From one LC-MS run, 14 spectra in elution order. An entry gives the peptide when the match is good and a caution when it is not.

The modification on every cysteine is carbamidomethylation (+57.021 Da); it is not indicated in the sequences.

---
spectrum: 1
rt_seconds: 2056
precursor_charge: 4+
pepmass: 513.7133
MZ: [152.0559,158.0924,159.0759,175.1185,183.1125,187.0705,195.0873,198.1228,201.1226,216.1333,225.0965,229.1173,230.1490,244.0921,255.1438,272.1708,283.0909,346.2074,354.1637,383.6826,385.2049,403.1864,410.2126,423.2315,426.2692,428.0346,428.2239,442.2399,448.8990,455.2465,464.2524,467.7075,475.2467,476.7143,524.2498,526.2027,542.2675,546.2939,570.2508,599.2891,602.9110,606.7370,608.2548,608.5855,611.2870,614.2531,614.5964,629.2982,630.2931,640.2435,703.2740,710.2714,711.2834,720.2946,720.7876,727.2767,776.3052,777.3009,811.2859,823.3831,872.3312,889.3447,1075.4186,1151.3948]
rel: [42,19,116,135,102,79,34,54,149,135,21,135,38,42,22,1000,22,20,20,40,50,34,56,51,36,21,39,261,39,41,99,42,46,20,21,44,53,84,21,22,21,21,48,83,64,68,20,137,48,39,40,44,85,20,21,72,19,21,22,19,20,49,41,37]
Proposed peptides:
  IDASKNEEDEGHSNSS(ph)PR	0.90
  IDASKNEEDEGHSNS(ph)SPR	0.10
Too few site-determining ions to place the modification firmly.
Modifications: phosphorylation on S16 | Elemental formula: C77H123N26O38P | Intensity explained: 56%
Ions assigned under the best match: 158.0924 (y(1)-NH3), 159.0759 (AS internal), 175.1185 (y(1)), 187.0705 (DA internal), 195.0873 (GH internal), 198.1228 (SK-H2O internal), 201.1226 (a(2)), 216.1333 (SK internal), 225.0965 (HS internal), 229.1173 (b(2)), 244.0921 (NE internal), 255.1438 (y(2)-NH3), 272.1708 (y(2)), 383.6826 (y(7)-H3PO4 2+), 428.2239 (y(4)-H3PO4), 476.7143 (y(9)-H3PO4 2+), 526.2027 (y(4)), 542.2675 (y(5)-H3PO4), 629.2982 (y(6)-H3PO4), 640.2435 (y(5)), 720.2946 (y(13)-H3PO4 2+), 727.2767 (y(6)), 823.3831 (y(8)-H3PO4)

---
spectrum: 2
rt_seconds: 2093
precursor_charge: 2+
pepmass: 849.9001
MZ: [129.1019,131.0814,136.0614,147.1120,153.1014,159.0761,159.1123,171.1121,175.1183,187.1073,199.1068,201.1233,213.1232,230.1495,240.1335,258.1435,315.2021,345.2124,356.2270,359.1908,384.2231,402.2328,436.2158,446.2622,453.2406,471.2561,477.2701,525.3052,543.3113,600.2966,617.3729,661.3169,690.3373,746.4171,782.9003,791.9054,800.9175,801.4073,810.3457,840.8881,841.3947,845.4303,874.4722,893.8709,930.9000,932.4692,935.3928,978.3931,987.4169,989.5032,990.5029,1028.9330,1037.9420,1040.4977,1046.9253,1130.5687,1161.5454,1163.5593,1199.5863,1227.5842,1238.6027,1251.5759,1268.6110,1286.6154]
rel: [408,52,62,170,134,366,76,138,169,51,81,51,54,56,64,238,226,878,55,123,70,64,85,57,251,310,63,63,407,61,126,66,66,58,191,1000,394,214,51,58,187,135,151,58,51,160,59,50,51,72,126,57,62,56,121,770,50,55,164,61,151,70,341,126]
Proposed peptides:
  KSVSS(ph)PTSSNTPTPTK	0.99
Modifications: phosphorylation on S5 | Elemental formula: C67H116N19O30P | Intensity explained: 48%
Ions assigned: 129.1019 (y(1)-H2O), 147.1120 (y(1)), 159.1123 (SV-CO internal), 187.1073 (SV internal), 199.1068 (b(2)-NH3), 230.1495 (y(2)-H2O), 315.2021 (b(3)), 345.2124 (y(3)), 384.2231 (b(4)-H2O), 402.2328 (b(4)), 446.2622 (y(4)), 471.2561 (b(5)-H3PO4), 525.3052 (y(5)-H2O), 543.3113 (y(5)), 600.2966 (y(12)-H3PO4 2+), 800.9175 (parent-H3PO4 2+), 840.8881 (parent-H2O 2+), 841.3947 (parent-NH3 2+), 845.4303 (y(8)), 932.4692 (y(9)), 1130.5687 (y(11)), 1199.5863 (y(12)-H3PO4), 1286.6154 (y(13)-H3PO4)

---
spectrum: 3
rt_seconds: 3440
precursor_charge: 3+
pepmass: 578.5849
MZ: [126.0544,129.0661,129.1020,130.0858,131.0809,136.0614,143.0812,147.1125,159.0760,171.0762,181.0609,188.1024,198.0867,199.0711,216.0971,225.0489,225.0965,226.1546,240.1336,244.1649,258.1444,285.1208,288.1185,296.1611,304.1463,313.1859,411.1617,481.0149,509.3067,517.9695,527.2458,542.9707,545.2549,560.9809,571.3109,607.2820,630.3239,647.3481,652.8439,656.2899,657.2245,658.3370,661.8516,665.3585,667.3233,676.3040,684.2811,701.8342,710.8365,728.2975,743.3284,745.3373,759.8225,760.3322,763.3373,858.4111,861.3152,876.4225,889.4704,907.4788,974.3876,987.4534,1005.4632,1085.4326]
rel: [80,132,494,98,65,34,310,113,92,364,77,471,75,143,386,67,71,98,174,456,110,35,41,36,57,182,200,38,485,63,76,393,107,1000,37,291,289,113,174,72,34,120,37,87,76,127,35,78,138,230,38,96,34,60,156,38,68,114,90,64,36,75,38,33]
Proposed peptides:
  NTSAEKELSS(ph)PVS(ph)PK	0.85
  NTSAEKELS(ph)SPVS(ph)PK	0.15
Too few site-determining ions to place the modification firmly.
Modifications: phosphorylation on S10 and phosphorylation on S13 | Elemental formula: C66H114N18O32P2 | Intensity explained: 53%
Ions assigned under the best match: 129.1020 (y(1)-H2O), 130.0858 (y(1)-NH3), 131.0809 (SA-CO internal), 147.1125 (y(1)), 159.0760 (SA internal), 188.1024 (a(2)), 198.0867 (b(2)-H2O), 199.0711 (b(2)-NH3), 216.0971 (b(2)), 226.1546 (y(2)-H2O), 240.1336 (EK-H2O internal), 244.1649 (y(2)), 258.1444 (EK internal), 285.1208 (b(3)-H2O), 288.1185 (SAE internal), 304.1463 (y(5) 2+), 313.1859 (y(3)-H3PO4), 411.1617 (y(3)), 509.3067 (y(5)-H3PO4), 607.2820 (y(5)), 667.3233 (y(12)-H3PO4 2+), 676.3040 (y(6)-H3PO4), 710.8365 (y(13)-H3PO4 2+), 743.3284 (b(7)-NH3), 745.3373 (b(14)-H3PO4 2+), 759.8225 (y(13) 2+), 760.3322 (b(7)), 763.3373 (y(7)-H3PO4), 861.3152 (y(7)), 876.4225 (y(8)-H3PO4), 974.3876 (y(8)), 1005.4632 (y(9)-H3PO4), 1085.4326 (y(9)-H2O)

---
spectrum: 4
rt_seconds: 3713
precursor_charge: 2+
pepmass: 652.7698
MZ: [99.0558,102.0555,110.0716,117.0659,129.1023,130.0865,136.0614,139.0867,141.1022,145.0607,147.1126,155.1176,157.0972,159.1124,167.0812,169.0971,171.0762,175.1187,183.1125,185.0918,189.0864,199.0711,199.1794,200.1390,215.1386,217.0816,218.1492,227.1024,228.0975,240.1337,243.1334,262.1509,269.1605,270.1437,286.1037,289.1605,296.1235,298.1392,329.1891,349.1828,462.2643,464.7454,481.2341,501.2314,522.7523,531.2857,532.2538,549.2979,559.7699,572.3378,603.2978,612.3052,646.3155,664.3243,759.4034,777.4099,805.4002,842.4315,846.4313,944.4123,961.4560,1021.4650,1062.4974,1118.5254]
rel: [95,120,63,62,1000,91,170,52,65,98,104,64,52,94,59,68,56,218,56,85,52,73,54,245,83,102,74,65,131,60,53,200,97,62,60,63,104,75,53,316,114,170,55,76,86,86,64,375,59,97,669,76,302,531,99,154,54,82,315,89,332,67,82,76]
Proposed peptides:
  GSTDS(ph)LDSLSSR	0.99
Modifications: phosphorylation on S5 | Elemental formula: C47H82N15O26P | Intensity explained: 44%
Ions assigned: 117.0659 (a(2)), 145.0607 (b(2)), 171.0762 (ST-H2O internal), 175.1187 (y(1)), 189.0864 (ST internal), 199.0711 (TD-H2O internal), 217.0816 (TD internal), 228.0975 (b(3)-H2O), 262.1509 (y(2)), 349.1828 (y(3)), 462.2643 (y(4)), 481.2341 (y(9)-H3PO4 2+), 531.2857 (y(5)-H2O), 549.2979 (y(5)), 646.3155 (y(6)-H2O), 664.3243 (y(6)), 759.4034 (y(7)-H2O), 777.4099 (y(7)), 846.4313 (y(8)-H3PO4), 944.4123 (y(8)), 961.4560 (y(9)-H3PO4), 1062.4974 (y(10)-H3PO4)

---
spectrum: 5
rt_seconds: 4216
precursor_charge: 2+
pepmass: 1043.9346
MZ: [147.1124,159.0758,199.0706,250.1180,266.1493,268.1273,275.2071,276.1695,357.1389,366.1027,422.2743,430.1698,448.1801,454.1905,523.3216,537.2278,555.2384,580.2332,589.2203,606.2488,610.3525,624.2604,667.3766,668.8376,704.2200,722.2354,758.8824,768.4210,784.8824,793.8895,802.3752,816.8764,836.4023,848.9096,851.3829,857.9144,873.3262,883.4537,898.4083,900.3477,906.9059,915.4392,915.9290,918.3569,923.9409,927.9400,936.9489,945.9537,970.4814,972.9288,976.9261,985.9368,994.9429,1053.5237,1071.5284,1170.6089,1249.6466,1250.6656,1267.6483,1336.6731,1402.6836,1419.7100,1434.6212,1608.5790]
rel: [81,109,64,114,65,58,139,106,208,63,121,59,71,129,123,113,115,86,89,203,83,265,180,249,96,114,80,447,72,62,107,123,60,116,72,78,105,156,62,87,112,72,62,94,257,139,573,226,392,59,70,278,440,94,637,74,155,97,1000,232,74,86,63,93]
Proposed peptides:
  SAES(ph)PTS(ph)PVTSDTGSTFKK	0.99
Modifications: phosphorylation on S4 and phosphorylation on S7 | Elemental formula: C81H133N21O39P2 | Intensity explained: 56%
Ions assigned: 147.1124 (y(1)), 159.0758 (b(2)), 275.2071 (y(2)), 276.1695 (FK internal), 357.1389 (b(4)-H3PO4), 366.1027 (S(ph)PT internal), 422.2743 (y(3)), 454.1905 (b(5)-H3PO4), 523.3216 (y(4)), 555.2384 (b(6)-H3PO4), 610.3525 (y(5)), 667.3766 (y(6)), 668.8376 (y(13)-H3PO4 2+), 722.2354 (b(7)-H3PO4), 768.4210 (y(7)), 816.8764 (y(15) 2+), 851.3829 (y(16)-H3PO4 2+), 883.4537 (y(8)), 918.3569 (b(9)-H3PO4), 970.4814 (y(9)), 994.9429 (parent-H3PO4 2+), 1053.5237 (y(10)-H2O), 1071.5284 (y(10)), 1249.6466 (y(12)-H2O), 1267.6483 (y(12)), 1336.6731 (y(13)-H3PO4)

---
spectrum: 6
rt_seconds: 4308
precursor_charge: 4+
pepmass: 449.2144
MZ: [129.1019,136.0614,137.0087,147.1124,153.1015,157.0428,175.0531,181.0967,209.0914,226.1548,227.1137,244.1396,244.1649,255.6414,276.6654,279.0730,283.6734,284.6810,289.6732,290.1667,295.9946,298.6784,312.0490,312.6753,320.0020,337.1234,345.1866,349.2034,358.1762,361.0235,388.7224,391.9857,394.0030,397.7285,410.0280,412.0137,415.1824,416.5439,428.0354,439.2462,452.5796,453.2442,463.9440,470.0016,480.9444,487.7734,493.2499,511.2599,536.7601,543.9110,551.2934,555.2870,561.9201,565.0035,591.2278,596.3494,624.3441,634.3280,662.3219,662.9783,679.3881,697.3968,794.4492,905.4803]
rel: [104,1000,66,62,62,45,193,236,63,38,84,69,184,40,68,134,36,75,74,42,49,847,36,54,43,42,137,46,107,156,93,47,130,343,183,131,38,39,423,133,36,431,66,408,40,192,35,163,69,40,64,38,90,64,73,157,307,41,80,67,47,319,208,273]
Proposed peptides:
  SRTPS(ph)LPT(ph)PPAREPK	0.80
  SRT(ph)PSLPT(ph)PPAREPK	0.15
Too few site-determining ions to place the modification firmly.
Ions assigned under the best match: 129.1019 (y(1)-H2O), 147.1124 (y(1)), 226.1548 (y(2)-H2O), 227.1137 (b(2)-NH3), 244.1396 (b(2)), 244.1649 (y(2)), 312.6753 (b(6)-H3PO4 2+), 345.1866 (b(3)), 349.2034 (y(6) 2+), 358.1762 (y(9) 3+), 388.7224 (y(7)-H2O 2+), 397.7285 (y(7) 2+), 439.2462 (y(8)-H3PO4 2+), 487.7734 (y(9)-H3PO4 2+), 511.2599 (b(5)-H3PO4), 536.7601 (y(9) 2+), 551.2934 (PPARE internal), 591.2278 (b(5)-H2O), 624.3441 (b(6)-H3PO4), 679.3881 (y(6)-H2O), 697.3968 (y(6)), 794.4492 (y(7))

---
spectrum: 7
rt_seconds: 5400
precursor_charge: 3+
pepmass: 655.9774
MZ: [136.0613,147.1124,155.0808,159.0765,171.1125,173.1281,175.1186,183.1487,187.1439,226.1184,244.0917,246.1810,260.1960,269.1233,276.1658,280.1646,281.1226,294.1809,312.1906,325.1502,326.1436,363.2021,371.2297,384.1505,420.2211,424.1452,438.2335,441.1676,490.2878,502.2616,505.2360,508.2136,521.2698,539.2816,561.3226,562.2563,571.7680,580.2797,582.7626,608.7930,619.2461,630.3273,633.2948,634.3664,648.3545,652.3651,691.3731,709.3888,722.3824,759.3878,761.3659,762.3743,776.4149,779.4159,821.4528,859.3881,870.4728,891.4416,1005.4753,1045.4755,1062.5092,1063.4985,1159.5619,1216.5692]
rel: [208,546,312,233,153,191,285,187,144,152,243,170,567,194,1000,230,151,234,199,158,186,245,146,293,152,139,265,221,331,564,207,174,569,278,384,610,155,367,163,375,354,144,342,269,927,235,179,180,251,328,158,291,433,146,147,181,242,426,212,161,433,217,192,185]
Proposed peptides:
  TGS(ph)PLTIGPGNDQSATEIK	0.95
Modifications: phosphorylation on S3 | Elemental formula: C79H133N22O34P | Intensity explained: 54%
Ions assigned: 147.1124 (y(1)), 155.0808 (GP internal), 159.0765 (b(2)), 171.1125 (IG internal), 244.0917 (DQ internal), 260.1960 (y(2)), 269.1233 (PGN internal), 294.1809 (PLT-H2O internal), 312.1906 (PLT internal), 325.1502 (b(4)-H3PO4), 326.1436 (GPGN internal), 371.2297 (y(3)-H2O), 384.1505 (PGND internal), 438.2335 (b(5)-H3PO4), 490.2878 (y(4)), 539.2816 (b(6)-H3PO4), 561.3226 (y(5)), 571.7680 (y(11)-NH3 2+), 580.2797 (y(11) 2+), 608.7930 (y(12) 2+), 619.2461 (b(6)-H2O), 648.3545 (y(6)), 652.3651 (b(7)-H3PO4), 709.3888 (b(8)-H3PO4), 759.3878 (y(7)-NH3), 776.4149 (y(7)), 891.4416 (y(8)), 1005.4753 (y(9)), 1045.4755 (y(10)-NH3), 1062.5092 (y(10)), 1159.5619 (y(11)), 1216.5692 (y(12))

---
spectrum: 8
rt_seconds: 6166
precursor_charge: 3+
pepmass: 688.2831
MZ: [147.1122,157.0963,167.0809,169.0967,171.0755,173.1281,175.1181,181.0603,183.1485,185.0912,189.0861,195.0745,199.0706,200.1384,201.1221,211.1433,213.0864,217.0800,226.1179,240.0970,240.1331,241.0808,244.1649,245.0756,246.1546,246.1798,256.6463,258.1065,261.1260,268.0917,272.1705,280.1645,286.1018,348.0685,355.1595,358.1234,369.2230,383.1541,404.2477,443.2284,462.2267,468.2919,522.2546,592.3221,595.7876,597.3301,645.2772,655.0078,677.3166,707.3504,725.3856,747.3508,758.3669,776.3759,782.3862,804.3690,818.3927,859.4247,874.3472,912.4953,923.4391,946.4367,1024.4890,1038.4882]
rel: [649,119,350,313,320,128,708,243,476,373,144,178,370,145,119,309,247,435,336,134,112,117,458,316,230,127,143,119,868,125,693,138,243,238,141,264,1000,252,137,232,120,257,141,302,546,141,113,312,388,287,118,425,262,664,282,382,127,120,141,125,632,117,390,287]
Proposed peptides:
  ESSPLYS(ph)PTFS(ph)DSTSAVK	0.55
  ESS(ph)PLYSPTFS(ph)DSTSAVK	0.35
Too few site-determining ions to place the modification firmly.
Ions assigned under the best match: 147.1122 (y(1)), 189.0861 (a(2)), 199.0706 (b(2)-H2O), 217.0800 (b(2)), 246.1798 (y(2)), 286.1018 (b(3)-H2O), 383.1541 (b(4)-H2O), 404.2477 (y(4)), 462.2267 (y(9)-H3PO4 2+), 592.3221 (y(6)), 677.3166 (b(6)), 707.3504 (y(7)), 776.3759 (y(8)-H3PO4), 874.3472 (y(8)), 923.4391 (y(9)-H3PO4), 1024.4890 (y(10)-H3PO4)

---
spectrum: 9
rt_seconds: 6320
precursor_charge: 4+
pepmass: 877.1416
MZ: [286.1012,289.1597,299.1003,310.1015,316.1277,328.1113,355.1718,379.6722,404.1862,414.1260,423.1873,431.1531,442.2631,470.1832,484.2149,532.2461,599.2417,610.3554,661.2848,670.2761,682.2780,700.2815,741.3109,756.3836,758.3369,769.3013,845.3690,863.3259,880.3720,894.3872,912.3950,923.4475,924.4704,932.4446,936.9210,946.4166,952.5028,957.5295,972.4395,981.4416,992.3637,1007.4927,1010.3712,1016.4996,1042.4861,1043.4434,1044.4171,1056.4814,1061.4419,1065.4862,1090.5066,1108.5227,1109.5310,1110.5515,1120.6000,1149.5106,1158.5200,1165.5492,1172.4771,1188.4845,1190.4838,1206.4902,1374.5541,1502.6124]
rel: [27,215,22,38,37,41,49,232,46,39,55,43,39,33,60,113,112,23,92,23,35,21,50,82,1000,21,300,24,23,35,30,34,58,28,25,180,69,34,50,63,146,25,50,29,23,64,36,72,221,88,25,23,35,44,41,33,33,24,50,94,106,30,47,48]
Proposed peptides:
  ETS(ph)PTREEPVGEQKELAPAWEDTSPEQDNR	0.70
  ET(ph)SPTREEPVGEQKELAPAWEDTSPEQDNR	0.10
  ETSPT(ph)REEPVGEQKELAPAWEDTSPEQDNR	0.10
Too few site-determining ions to place the modification firmly.
Ions assigned under the best match: 289.1597 (y(2)), 316.1277 (WE internal), 355.1718 (PAW internal), 379.6722 (y(6) 2+), 404.1862 (y(3)), 423.1873 (y(7) 2+), 431.1531 (WED internal), 442.2631 (KELA internal), 470.1832 (PEQD internal), 484.2149 (PAWE internal), 532.2461 (y(4)), 599.2417 (PAWED internal), 661.2848 (y(5)), 741.3109 (y(6)-NH3), 758.3369 (y(6)), 845.3690 (y(7)), 863.3259 (b(7)-H2O), 880.3720 (b(15)-H2O 2+), 912.3950 (b(8)-H3PO4), 932.4446 (b(17)-H3PO4 2+), 936.9210 (b(16)-H2O 2+), 946.4166 (y(8)), 972.4395 (b(17)-H2O 2+), 981.4416 (b(17) 2+), 992.3637 (b(8)-H2O), 1010.3712 (b(8)), 1016.4996 (b(19)-H3PO4 2+), 1044.4171 (y(9)-NH3), 1056.4814 (b(19)-H2O 2+), 1061.4419 (y(9)), 1065.4862 (b(19) 2+), 1108.5227 (b(10)-H3PO4), 1109.5310 (b(20)-H3PO4 2+), 1149.5106 (b(20)-H2O 2+), 1158.5200 (b(20) 2+), 1165.5492 (b(11)-H3PO4), 1172.4771 (y(10)-H2O), 1188.4845 (b(10)-H2O), 1190.4838 (y(10)), 1206.4902 (b(10)), 1374.5541 (b(12)-H2O), 1502.6124 (b(13)-H2O)

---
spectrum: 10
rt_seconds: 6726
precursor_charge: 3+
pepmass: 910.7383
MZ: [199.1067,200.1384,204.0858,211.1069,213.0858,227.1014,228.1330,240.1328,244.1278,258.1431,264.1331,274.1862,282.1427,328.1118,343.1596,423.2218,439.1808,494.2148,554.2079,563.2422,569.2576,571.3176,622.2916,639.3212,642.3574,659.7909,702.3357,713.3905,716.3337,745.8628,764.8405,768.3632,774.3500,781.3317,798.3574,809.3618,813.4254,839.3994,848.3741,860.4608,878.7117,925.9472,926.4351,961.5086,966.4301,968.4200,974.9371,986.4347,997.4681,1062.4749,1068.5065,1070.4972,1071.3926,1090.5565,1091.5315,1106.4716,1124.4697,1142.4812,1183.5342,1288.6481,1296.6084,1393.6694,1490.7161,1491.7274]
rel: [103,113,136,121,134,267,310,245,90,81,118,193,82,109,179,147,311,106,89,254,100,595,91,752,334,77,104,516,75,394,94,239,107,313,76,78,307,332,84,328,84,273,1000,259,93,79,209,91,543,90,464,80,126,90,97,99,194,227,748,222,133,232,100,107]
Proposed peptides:
  EKTAACHTSSS(ph)PPIDAASAEPYGFR	0.65
  EKTAACHTSS(ph)SPPIDAASAEPYGFR	0.20
  EKTAACHTS(ph)SSPPIDAASAEPYGFR	0.05
Too few site-determining ions to place the modification firmly.
Ions assigned under the best match: 199.1067 (EP-CO internal), 227.1014 (EP internal), 240.1328 (b(2)-H2O), 244.1278 (TAA internal), 258.1431 (b(2)), 423.2218 (PPID internal), 622.2916 (y(5)-NH3), 639.3212 (y(5)), 745.8628 (y(14) 2+), 768.3632 (y(6)), 781.3317 (b(7)-NH3), 798.3574 (b(7)), 839.3994 (y(7)), 926.4351 (y(8)), 968.4200 (b(9)-H2O), 986.4347 (b(9)), 997.4681 (y(9)), 1068.5065 (y(10)), 1142.4812 (b(11)-H3PO4), 1183.5342 (y(11)), 1296.6084 (y(12)), 1393.6694 (y(13)), 1490.7161 (y(14)), 1491.7274 (y(14) isotope)

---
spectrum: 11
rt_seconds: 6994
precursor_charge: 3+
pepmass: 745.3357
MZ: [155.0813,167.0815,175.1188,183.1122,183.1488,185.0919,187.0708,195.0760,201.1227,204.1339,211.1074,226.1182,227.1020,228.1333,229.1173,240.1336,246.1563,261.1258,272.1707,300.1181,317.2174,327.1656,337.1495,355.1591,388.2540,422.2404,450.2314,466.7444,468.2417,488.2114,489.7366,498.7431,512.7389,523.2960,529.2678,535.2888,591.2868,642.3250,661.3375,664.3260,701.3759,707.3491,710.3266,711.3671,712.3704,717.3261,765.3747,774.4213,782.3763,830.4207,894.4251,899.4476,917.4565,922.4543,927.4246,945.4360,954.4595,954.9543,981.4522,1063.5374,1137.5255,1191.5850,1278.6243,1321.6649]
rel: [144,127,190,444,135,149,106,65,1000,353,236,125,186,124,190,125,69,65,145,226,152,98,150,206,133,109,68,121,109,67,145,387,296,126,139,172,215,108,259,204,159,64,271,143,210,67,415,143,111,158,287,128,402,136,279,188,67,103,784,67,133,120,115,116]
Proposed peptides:
  EVGS(ph)LKDM(ox)SPLSETEM(ox)ALGK	0.75
  EVGSLKDM(ox)S(ph)PLSETEM(ox)ALGK	0.20
Too few site-determining ions to place the modification firmly.
Ions assigned under the best match: 167.0815 (SP-H2O internal), 185.0919 (SP internal), 201.1227 (a(2)), 204.1339 (y(2)), 211.1074 (b(2)-H2O), 229.1173 (b(2)), 317.2174 (y(3)), 355.1591 (b(4)-H3PO4), 388.2540 (y(4)), 468.2417 (b(5)-H3PO4), 535.2888 (y(5)), 664.3260 (y(6)), 701.3759 (y(7)-CH4SO), 711.3671 (b(7)-H3PO4), 765.3747 (y(7)), 830.4207 (y(8)-CH4SO), 894.4251 (y(8)), 917.4565 (y(9)-CH4SO), 945.4360 (b(9)-H3PO4), 954.4595 (y(18)-H3PO4 2+), 954.9543 (y(18)-H3PO4 2+ isotope), 981.4522 (y(9)), 1191.5850 (y(11)), 1278.6243 (y(12))

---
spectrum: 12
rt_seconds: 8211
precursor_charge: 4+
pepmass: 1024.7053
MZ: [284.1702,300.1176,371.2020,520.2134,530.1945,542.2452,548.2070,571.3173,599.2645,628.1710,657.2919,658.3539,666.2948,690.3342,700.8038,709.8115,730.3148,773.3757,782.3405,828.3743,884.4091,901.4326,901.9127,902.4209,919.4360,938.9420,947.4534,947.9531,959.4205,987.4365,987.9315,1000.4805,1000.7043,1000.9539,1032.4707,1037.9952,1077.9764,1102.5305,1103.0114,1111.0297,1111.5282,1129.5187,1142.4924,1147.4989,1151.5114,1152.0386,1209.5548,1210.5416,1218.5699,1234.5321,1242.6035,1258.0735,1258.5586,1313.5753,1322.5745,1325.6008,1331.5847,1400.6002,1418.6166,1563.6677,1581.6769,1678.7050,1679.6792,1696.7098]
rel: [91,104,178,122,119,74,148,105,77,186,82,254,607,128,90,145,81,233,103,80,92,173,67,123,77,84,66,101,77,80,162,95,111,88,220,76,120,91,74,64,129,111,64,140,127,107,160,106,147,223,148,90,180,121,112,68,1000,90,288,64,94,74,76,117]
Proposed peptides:
  (pyro)-QSPDHPTVGAGVLHITENGPT(ph)EVDYSPSDMQDSSLSHK	0.40
  (pyro)-QSPDHPTVGAGVLHIT(ph)ENGPTEVDYSPSDMQDSSLSHK	0.35
  (pyro)-QSPDHPTVGAGVLHITENGPTEVDYS(ph)PSDMQDSSLSHK	0.15
Too few site-determining ions to place the modification firmly.
Ions assigned under the best match: 284.1702 (y(2)), 300.1176 (SPD internal), 371.2020 (y(3)), 520.2134 (a(5)), 530.1945 (b(5)-H2O), 548.2070 (b(5)), 571.3173 (y(5)), 599.2645 (y(16) 3+), 657.2919 (y(12)-H2O 2+), 658.3539 (y(6)), 666.2948 (y(12) 2+), 690.3342 (b(14) 2+), 700.8038 (y(13)-H2O 2+), 709.8115 (y(13) 2+), 773.3757 (y(7)), 782.3405 (y(14)-H2O 2+), 884.4091 (y(8)-NH3), 901.4326 (y(8)), 938.9420 (b(19)-NH3 2+), 947.4534 (b(19) 2+), 947.9531 (b(19) 2+ isotope), 1032.4707 (y(9)), 1077.9764 (b(21)-NH3 2+), 1129.5187 (b(12)), 1142.4924 (b(22)-NH3 2+), 1147.4989 (y(10)), 1234.5321 (y(11)), 1242.6035 (b(13)), 1313.5753 (y(12)-H2O), 1331.5847 (y(12)), 1400.6002 (y(13)-H2O), 1418.6166 (y(13)), 1563.6677 (y(14)-H2O), 1581.6769 (y(14)), 1678.7050 (y(15)-H2O), 1679.6792 (y(15)-NH3), 1696.7098 (y(15))

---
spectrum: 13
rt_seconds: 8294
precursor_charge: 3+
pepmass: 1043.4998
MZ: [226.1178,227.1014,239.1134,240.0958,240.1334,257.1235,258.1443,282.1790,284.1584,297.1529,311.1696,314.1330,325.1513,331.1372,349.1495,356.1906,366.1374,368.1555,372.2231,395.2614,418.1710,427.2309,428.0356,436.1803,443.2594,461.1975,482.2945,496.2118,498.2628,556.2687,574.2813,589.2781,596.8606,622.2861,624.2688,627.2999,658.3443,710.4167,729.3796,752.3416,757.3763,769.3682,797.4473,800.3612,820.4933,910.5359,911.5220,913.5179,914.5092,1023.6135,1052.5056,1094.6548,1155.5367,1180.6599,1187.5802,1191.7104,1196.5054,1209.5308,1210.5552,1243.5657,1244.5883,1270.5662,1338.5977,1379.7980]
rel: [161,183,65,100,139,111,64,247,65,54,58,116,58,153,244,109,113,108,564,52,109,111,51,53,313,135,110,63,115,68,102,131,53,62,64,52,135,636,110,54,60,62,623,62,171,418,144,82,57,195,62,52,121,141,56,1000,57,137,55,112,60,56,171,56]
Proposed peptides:
  NSFSFSDEKLNS(ph)PTDSTPALLSPAVAPQK	0.75
  none of these	0.25
Ions assigned: 226.1178 (PQ internal), 258.1443 (y(2)-NH3), 282.1790 (PAL internal), 297.1529 (APQ internal), 314.1330 (PTD internal), 331.1372 (b(3)-H2O), 349.1495 (b(3)), 372.2231 (y(3)), 395.2614 (PALL internal), 418.1710 (b(4)-H2O), 436.1803 (b(4)), 443.2594 (y(4)), 482.2945 (PALLS internal), 710.4167 (y(7)), 797.4473 (y(8)), 910.5359 (y(9)), 1023.6135 (y(10)), 1094.6548 (y(11)), 1155.5367 (b(10)), 1191.7104 (y(12)), 1338.5977 (b(12)-H3PO4), 1379.7980 (y(14))

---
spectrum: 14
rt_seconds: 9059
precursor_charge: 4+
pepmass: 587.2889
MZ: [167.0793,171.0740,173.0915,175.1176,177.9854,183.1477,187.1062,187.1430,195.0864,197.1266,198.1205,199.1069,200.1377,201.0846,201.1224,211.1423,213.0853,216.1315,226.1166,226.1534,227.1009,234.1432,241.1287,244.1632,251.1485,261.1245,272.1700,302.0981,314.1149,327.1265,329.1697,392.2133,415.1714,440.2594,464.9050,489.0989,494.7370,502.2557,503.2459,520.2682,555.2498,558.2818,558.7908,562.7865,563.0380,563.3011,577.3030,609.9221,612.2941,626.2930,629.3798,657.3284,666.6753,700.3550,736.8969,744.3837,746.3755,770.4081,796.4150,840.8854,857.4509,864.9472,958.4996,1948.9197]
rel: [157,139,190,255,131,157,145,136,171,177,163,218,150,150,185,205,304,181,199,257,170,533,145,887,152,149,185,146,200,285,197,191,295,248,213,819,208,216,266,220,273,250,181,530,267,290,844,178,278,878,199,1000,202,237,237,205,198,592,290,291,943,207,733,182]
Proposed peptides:
  TRS(ph)LPDRTPFHTSLHQGTSK	0.55
  T(ph)RSLPDRTPFHTSLHQGTSK	0.20
  TRSLPDRT(ph)PFHTSLHQGTSK	0.15
Too few site-determining ions to place the modification firmly.
Ions assigned under the best match: 183.1477 (LP-CO internal), 199.1069 (TP internal), 201.1224 (SL internal), 211.1423 (LP internal), 213.0853 (PD internal), 216.1315 (y(2)-H2O), 234.1432 (y(2)), 241.1287 (b(2)-NH3), 251.1485 (LH internal), 329.1697 (y(6) 2+), 392.2133 (y(4)), 440.2594 (b(4)-H3PO4), 502.2557 (y(5)-H2O), 503.2459 (y(5)-NH3), 520.2682 (y(5)), 562.7865 (parent-H3PO4 4+), 563.0380 (parent-H3PO4 4+ isotope), 577.3030 (b(10)-H3PO4 2+), 626.2930 (b(10) 2+), 657.3284 (y(6)), 770.4081 (y(7)), 796.4150 (b(14)-H3PO4 2+), 857.4509 (y(8)), 864.9472 (b(15)-H3PO4 2+), 958.4996 (y(9))

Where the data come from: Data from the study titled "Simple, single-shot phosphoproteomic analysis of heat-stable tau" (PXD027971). The study's record names Macaca mulatta and Rattus norvegicus. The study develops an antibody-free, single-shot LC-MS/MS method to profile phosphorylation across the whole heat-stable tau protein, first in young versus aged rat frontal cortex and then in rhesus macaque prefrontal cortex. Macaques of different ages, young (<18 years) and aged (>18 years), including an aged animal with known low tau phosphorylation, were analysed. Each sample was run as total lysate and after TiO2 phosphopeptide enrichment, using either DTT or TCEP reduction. Sample conditions: material: dorsolateral prefrontal cortex; time: 15.5 years of age; age group: young; extract: heat-stable fraction, TiO2 phosphopeptide enrichment. The protein sample was treated with trypsin for digestion. Measurements were performed with Q Exactive as the instrument.